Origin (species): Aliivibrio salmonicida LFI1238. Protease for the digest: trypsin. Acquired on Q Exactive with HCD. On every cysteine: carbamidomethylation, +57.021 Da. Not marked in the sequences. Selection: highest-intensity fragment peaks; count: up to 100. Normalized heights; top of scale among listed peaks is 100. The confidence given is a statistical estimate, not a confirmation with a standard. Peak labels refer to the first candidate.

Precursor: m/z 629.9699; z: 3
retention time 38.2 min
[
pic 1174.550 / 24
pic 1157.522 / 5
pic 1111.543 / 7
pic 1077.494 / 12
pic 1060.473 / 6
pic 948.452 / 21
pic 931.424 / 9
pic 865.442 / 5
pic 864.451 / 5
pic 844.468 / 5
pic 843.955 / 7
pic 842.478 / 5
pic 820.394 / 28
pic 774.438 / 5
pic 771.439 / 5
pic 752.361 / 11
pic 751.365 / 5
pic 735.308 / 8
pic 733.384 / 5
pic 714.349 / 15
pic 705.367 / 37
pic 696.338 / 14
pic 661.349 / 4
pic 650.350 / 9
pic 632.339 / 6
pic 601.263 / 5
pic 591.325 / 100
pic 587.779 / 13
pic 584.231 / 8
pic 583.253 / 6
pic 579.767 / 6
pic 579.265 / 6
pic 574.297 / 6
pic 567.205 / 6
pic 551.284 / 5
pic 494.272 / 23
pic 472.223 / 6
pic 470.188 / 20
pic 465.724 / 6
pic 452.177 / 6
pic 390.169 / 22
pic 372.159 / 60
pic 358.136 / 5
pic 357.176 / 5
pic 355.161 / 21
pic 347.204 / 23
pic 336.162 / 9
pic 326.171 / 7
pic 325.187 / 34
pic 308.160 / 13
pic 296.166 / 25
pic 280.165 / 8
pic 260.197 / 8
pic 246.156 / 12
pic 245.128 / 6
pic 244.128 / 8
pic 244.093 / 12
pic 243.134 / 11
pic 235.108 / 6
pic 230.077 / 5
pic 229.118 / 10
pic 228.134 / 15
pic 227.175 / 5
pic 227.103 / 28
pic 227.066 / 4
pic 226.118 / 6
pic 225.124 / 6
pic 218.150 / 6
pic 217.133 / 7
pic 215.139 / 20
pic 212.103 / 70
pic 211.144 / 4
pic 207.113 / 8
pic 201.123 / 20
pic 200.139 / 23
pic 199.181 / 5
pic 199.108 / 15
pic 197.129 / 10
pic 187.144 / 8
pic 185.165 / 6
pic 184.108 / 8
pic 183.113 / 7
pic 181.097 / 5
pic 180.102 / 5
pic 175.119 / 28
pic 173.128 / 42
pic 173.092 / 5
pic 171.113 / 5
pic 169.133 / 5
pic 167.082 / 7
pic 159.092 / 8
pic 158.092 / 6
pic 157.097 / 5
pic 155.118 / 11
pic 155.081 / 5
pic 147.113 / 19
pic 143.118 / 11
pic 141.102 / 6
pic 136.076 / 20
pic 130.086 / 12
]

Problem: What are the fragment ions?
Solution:
175.119,y1
246.156,y2
347.204,y3
494.272,y4
591.325,y5
296.166,y5++
705.367,y6
820.394,y7
948.452,y8
1077.494,y9
1174.550,y10
587.779,y10++
243.134,b2
390.169,b3
601.263,b5
714.349,b6
158.092,y1-NH3
574.297,y5-NH3
931.424,y8-NH3
465.724,y8-H2O++
1060.473,y9-NH3
1157.522,y10-NH3
579.265,y10-NH3++
225.124,b2-H2O
326.171,b3-CH4SO
372.159,b3-H2O
583.253,b5-H2O
650.350,b6-CH4SO
696.338,b6-H2O
215.139,a2
155.081,int. TA-H2O
173.092,int. TA
184.108,int. PN-CO
199.108,int. PE-CO
200.139,int. NL-CO
211.144,int. LP
212.103,int. PN
217.133,int. PF-CO
227.103,int. PE
228.134,int. NL
230.077,int. DN
244.093,int. QD
245.128,int. PF
325.187,int. PNL
355.161,int. PEQ
358.136,int. QDN
470.188,int. PEQD
472.223,int. LM(+15.99)PN
551.284,int. PNLPE
584.231,int. PEQDN
579.767,y10-NH3++ 13C

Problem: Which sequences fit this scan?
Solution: ELM(+15.99)PNLPEQDNPFTAR
Chance of being right: 0.99
Runners-up: none

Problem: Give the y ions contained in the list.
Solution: y1, y2, y3, y4, y5, y6, y7, y8, y9 and y10.

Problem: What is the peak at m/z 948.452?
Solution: m/z 948.452 is labelled y8, which refers to the last 8 residues (QDNPFTAR), charge 1+.